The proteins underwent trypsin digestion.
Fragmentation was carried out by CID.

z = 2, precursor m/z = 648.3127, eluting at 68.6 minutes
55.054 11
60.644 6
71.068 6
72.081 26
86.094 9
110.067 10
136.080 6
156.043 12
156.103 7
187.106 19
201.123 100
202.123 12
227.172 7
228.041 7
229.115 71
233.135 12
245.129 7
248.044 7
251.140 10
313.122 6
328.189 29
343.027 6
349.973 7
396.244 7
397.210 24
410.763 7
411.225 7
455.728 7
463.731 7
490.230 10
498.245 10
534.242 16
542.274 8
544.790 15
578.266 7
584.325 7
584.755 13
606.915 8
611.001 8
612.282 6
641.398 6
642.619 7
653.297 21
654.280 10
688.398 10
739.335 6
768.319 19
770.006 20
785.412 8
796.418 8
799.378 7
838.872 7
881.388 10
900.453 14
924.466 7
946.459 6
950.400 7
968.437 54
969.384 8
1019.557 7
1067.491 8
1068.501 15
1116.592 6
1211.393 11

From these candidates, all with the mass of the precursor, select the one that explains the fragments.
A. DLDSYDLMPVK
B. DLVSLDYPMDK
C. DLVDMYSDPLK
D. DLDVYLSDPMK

B.

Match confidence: 99%
What each peak is: y4 (490.230), y5 (653.297), y6 (768.319), y7 (881.388), y8 (968.437), y9 (1067.491), b2 (229.115), b3 (328.189), b4-H2O (397.210), a2 (201.123), internal VS (187.106), immonium V (72.081), immonium L/I (86.094)